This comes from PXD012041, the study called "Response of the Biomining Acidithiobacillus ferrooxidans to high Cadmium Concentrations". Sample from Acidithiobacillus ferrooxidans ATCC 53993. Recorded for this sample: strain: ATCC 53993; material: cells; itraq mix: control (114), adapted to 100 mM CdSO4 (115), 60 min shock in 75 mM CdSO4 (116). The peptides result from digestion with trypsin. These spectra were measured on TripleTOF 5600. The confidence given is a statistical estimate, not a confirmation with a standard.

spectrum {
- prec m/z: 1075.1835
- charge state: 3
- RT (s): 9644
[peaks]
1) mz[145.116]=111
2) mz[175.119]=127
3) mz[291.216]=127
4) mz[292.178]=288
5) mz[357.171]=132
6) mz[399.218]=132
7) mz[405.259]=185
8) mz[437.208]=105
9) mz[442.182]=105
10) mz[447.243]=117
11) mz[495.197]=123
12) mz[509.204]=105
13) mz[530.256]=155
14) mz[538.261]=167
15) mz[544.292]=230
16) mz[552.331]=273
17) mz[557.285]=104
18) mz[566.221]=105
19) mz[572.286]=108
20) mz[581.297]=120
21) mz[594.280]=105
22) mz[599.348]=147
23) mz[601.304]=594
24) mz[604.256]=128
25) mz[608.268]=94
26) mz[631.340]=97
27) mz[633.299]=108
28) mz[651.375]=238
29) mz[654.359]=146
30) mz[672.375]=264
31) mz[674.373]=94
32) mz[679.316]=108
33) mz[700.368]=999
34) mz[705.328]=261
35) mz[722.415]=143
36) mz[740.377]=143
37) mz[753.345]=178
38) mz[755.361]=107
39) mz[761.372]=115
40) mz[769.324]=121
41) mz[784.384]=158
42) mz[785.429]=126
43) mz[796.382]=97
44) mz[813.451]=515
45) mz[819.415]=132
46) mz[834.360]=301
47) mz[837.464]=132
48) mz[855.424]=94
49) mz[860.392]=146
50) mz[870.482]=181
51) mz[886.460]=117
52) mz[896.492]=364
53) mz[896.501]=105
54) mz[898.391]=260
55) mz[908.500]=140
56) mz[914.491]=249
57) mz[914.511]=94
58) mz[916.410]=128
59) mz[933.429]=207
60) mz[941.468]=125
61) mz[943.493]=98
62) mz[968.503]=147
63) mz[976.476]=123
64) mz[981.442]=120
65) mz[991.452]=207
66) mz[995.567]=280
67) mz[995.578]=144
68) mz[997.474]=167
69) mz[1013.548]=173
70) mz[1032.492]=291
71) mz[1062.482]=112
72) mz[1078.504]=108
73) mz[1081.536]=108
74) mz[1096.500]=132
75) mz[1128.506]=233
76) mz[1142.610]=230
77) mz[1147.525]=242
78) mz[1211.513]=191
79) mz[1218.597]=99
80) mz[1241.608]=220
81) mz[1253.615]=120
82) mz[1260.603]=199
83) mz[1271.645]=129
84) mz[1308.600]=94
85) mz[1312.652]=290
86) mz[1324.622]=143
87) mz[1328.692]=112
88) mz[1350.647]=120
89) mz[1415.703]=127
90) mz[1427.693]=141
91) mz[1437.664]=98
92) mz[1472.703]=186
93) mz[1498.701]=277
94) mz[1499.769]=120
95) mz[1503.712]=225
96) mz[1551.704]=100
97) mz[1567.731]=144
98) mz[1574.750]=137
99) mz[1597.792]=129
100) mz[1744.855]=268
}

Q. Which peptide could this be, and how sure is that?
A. (itraq4)-VGNEGVITVEEGSGLANELDVVEGM(ox)QFDR
Match confidence: very strong, 99%

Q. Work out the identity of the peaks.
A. y1 = 175.119; y3 = 437.208; y6 = 769.324; y9 = 1096.500; y10 = 1211.513; y11 = 1324.622; y13 = 1567.731; b4 = 544.292; b5 = 601.304; b6 = 700.368; b7 = 813.451; b8 = 914.511; b10 = 1142.610; b11 = 1271.645; b12 = 1328.692; b13 = 1415.703; b14 = 1472.703; y6-CH4SO = 705.328; y9-H2O = 1078.504; y10-CH4SO = 1147.525; y23-H2O++ = 1253.615; b8-H2O = 896.492; b9-H2O = 995.567; a6 = 672.375; internal-EGVI = 399.218